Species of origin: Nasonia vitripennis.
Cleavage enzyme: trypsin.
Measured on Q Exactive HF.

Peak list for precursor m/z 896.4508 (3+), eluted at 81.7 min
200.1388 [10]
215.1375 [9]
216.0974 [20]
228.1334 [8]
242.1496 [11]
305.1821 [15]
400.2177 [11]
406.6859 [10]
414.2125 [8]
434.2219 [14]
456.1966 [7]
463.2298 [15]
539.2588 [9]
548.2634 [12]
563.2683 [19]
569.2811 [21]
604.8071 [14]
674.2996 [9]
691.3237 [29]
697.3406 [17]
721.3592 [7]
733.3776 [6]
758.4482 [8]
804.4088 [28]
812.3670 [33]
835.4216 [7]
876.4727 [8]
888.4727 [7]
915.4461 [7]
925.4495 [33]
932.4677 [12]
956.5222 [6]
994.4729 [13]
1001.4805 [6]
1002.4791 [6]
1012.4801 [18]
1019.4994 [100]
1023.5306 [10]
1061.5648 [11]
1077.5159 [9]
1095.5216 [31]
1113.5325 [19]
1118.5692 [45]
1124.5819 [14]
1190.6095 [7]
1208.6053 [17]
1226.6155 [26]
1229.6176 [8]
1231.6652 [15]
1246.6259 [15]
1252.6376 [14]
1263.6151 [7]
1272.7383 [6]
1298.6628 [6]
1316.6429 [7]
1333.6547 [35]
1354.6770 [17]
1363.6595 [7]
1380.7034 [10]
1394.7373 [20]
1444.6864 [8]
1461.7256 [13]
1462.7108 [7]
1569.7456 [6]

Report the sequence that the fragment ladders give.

Precursor m/z 896.4508, charge 3+, neutral mass 2686.331 Da.

y series read C-terminus first; origin at water plus a proton (19.018):
y(n) 305.1821: +286.1643 = a stretch that the mass alone does not identify
y(n) 434.2219: +129.0398 = E
y(n) 563.2683: +129.0464 = E
y(n) 691.3237: +128.0554 = Q
y(n) 804.4088: +113.0851 = L/I
y(n) 932.4677: +128.0589 = Q
y(n) 1019.4994: +87.0317 = S
y(n) 1118.5692: +99.0698 = V
y(n) 1246.6259: +128.0567 = Q
y(n) 1333.6547: +87.0288 = S
y(n) 1461.7256: +128.0709 = Q
Last y -> MH+ (whole peptide): 1225.61 = a stretch that the mass alone does not identify

b ladder, starting at 1.007 for a proton, read from the N-terminus:
b(n) 456.1966: +455.1893 = a stretch that the mass alone does not identify
b(n) 569.2811: +113.0845 = L/I
b(n) 697.3406: +128.0595 = Q
b(n) 812.3670: +115.0264 = D
b(n) 925.4495: +113.0825 = L/I
b(n) 1012.4801: +87.0306 = S
b(n) 1113.5325: +101.0524 = T
b(n) 1226.6155: +113.0830 = L/I
b(n) 1354.6770: +128.0615 = Q

Result: (455.1893 Da)LQDLSTLQSQVSQLQEE(286.1643 Da), incomplete where a mass is shown. L = Leu or Ile.

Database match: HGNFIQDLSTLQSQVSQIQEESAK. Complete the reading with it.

Gap 455.1893 -> HGNF (455.192)
Gap 286.1643 -> SAK (286.164)
Total: 2686.320 Da calculated, 2686.331 Da from the precursor.

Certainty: 0.99
Assignments:
y9: 1019.4994
y10: 1118.5692
y12: 1333.6547
b8: 925.4495
b7: 812.3670
b10-H2O: 1095.5216
y6: 691.3237
y7: 804.4088
b11: 1226.6155
b5: 569.2811
internal QS: 216.0974
y5: 563.2683
b10: 1113.5325
b9: 1012.4801
b6: 697.3406
b12: 1354.6770
b11-H2O: 1208.6053
y3: 305.1821
b8++: 463.2298
y11: 1246.6259
y4: 434.2219
b11-H2O++: 604.8071
b9-H2O: 994.4729
y13: 1461.7256
y8: 932.4677
b10-H2O++: 548.2634
internal IQ: 242.1496
y2-H2O: 200.1388
b7++: 406.6859
internal TL: 215.1375
y6-NH3: 674.2996
y13-NH3: 1444.6864
internal QV: 228.1334
b4: 456.1966
y12-NH3: 1316.6429
b13++: 721.3592
y8-NH3: 915.4461
y9-NH3: 1002.4791
b14: 1569.7456
y9-H2O: 1001.4805